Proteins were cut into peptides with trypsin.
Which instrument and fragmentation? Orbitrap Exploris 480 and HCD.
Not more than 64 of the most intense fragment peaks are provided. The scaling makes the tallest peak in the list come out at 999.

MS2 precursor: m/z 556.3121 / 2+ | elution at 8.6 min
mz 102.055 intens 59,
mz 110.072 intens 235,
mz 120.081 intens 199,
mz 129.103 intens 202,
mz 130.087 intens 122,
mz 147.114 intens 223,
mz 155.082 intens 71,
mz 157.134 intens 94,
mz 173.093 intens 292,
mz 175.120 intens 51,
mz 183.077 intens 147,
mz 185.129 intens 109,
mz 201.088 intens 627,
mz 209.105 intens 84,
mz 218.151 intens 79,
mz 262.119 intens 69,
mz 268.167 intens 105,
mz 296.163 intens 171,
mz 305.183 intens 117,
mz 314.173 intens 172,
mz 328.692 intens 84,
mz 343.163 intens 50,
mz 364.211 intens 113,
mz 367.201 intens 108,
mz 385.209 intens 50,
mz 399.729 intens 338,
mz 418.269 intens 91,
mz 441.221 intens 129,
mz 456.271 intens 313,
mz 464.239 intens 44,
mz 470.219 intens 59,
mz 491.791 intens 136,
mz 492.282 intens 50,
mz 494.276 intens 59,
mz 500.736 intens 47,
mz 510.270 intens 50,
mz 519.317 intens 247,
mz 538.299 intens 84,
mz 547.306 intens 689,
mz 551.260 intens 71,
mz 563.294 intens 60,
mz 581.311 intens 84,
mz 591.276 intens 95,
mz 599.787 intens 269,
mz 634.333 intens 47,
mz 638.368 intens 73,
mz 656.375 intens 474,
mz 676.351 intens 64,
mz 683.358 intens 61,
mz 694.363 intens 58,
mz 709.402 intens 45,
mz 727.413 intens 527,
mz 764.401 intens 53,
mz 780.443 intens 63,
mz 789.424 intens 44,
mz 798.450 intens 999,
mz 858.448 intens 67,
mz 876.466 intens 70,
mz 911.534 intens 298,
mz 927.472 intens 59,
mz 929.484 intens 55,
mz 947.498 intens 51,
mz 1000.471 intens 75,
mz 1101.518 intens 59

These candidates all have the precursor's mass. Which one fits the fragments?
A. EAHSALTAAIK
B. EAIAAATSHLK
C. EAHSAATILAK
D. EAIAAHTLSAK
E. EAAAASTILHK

D fits best. Matched b and y ions stand at 5 for A, 13 for B, 6 for C, 17 for D and 6 for E.

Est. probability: 0.99
Explained peaks: 147.11: y(1); 218.15: y(2); 305.18: y(3); 418.27: y(4); 519.32: y(5); 656.38: y(6); 328.69: y(6) 2+; 727.41: y(7); 364.21: y(7) 2+; 798.45: y(8); 399.73: y(8) 2+; 911.53: y(9); 456.27: y(9) 2+; 491.79: y(10) 2+; 201.09: b(2); 314.17: b(3); 385.21: b(4); 129.10: y(1)-H2O; 130.09: y(1)-NH3; 638.37: y(6)-H2O; 709.40: y(7)-H2O; 780.44: y(8)-H2O; 183.08: b(2)-H2O; 296.16: b(3)-H2O; 367.20: b(4)-H2O; 676.35: b(7)-H2O; 789.42: b(8)-H2O; 876.47: b(9)-H2O; 947.50: b(10)-H2O; 102.06: a(1); 173.09: a(2); 547.31: prec-H2O 2+; 157.13: internal AI-CO; 185.13: internal AI; 209.11: internal AH; 110.07: imm. H